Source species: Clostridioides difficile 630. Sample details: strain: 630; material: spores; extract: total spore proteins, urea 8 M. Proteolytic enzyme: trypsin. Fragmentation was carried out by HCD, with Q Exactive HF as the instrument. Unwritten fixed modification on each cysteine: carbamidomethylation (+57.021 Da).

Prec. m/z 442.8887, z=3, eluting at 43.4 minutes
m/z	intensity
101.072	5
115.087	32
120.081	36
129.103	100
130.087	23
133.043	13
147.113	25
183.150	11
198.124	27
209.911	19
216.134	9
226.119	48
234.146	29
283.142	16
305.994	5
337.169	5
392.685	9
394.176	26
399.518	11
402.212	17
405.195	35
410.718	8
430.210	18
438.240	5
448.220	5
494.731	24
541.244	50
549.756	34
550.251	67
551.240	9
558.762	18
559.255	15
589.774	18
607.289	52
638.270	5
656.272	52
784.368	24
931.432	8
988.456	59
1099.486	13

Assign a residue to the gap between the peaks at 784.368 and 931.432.
It works out to 147.064, which fits phenylalanine (F) (residue mass 147.068).

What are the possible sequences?
LPQGFKDFCSK
Probability: 99%
Alternative assignments: nothing close

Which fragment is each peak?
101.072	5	immonium Q
115.087	32	none
120.081	36	immonium F
129.103	100	y1-H2O
130.087	23	y1-NH3
133.043	13	immonium C(cam)
147.113	25	y1
183.150	11	a2
198.124	27	int PQ-CO
209.911	19	none
216.134	9	y2-H2O
226.119	48	int PQ
234.146	29	y2
283.142	16	int PQG
305.994	5	none
337.169	5	none
392.685	9	y6^2+
394.176	26	y3
399.518	11	none
402.212	17	none
405.195	35	y10^3+
410.718	8	none
430.210	18	int PQGF
438.240	5	none
448.220	5	int GFKD
494.731	24	y8^2+
541.244	50	y4
549.756	34	y9-H2O^2+
550.251	67	y9-NH3^2+
551.240	9	none
558.762	18	y9^2+
559.255	15	none
589.774	18	none
607.289	52	y10^2+
638.270	5	none
656.272	52	y5
784.368	24	y6
931.432	8	y7
988.456	59	y8
1099.486	13	y9-NH3